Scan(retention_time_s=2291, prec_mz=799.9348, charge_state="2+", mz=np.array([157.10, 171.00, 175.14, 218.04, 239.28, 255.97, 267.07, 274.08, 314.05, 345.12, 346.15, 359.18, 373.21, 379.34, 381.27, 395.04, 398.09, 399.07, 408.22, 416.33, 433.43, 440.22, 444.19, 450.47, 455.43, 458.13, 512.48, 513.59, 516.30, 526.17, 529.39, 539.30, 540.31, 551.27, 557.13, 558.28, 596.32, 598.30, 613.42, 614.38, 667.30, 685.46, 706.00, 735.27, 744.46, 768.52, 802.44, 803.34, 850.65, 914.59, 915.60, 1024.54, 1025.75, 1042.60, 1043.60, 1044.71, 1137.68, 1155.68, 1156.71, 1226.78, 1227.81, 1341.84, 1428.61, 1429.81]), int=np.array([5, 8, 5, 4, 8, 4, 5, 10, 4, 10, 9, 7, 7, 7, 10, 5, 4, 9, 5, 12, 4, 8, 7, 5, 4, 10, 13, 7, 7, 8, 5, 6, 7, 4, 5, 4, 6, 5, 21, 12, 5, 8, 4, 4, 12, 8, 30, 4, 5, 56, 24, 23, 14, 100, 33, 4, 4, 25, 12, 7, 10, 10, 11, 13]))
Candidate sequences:
  AVSDAIQLGMPLVER: 0.99
Modifications: none; Theoretical neutral mass: 1597.8498 Da; Mass error: +3.3 ppm; Bonds covered: 10 of 14; Precursor neutral mass: 1597.855 Da
Ions assigned: y1 (175.14), y4 (516.30), y5 (613.42), y6 (744.46), y8 (914.59), y8(2+) (458.13), y9 (1042.60), y10 (1155.68), y11 (1226.78), y12 (1341.84), y13 (1428.61), b2 (171.00), b4 (373.21), b5 (444.19), b7 (685.46), y1-H2O (157.10), y5-NH3 (596.32), y9-H2O (1024.54), y10-H2O (1137.68), b6-H2O (539.30), b6-NH3 (540.31), b7-H2O (667.30), a4 (345.12), a5 (416.33), a6 (529.39), y8+i (915.60), y9+i (1043.60), y10+i (1156.71)

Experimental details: Sample details: organism: enrichment culture (Acetobacterium wieringae and Comamonas sp.); material: cells; medium: H2/bicarbonate minimal medium; treatment: no isoprene; time: 10 days. Proteins were digested with trypsin. MS instrument: Orbitrap Fusion Lumos | fragmentation: HCD. Fragments were measured at unit resolution, so match them within 0.5 m/z.